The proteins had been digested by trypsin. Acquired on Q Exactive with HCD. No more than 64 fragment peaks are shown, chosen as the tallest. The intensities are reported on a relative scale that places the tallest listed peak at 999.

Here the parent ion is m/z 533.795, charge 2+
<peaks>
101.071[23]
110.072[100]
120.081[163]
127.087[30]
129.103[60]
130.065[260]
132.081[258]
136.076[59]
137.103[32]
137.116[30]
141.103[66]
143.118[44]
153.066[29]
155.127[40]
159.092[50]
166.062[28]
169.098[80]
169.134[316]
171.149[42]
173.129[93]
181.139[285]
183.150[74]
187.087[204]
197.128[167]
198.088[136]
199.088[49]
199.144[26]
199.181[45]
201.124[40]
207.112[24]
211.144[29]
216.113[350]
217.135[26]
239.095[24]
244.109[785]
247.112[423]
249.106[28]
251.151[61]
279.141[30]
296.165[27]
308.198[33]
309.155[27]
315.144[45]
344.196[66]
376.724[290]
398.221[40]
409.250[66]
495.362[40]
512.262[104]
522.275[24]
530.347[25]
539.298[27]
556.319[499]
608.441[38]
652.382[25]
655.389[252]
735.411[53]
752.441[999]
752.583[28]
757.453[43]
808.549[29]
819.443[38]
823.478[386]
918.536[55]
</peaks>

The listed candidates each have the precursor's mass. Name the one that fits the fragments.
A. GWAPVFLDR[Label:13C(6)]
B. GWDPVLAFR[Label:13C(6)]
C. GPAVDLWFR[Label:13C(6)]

GWAPVFLDR[Label:13C(6)], labeled A. Count the b and y ions that match: 10 for A, 3 for B and 1 for C.

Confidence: 99%
Identified fragments:
120.08,immonium F
141.10,AP-CO internal
159.09,immonium W
169.10,AP internal
169.13,PV-CO internal
181.14,y1
197.13,PV internal
216.11,a2
244.11,b2
279.14,y2-NH3
296.17,y2
315.14,b3
344.20,PVF internal
376.72,y6(2+)
409.25,y3
556.32,y4
655.39,y5
735.41,y6-NH3
752.44,y6
823.48,y7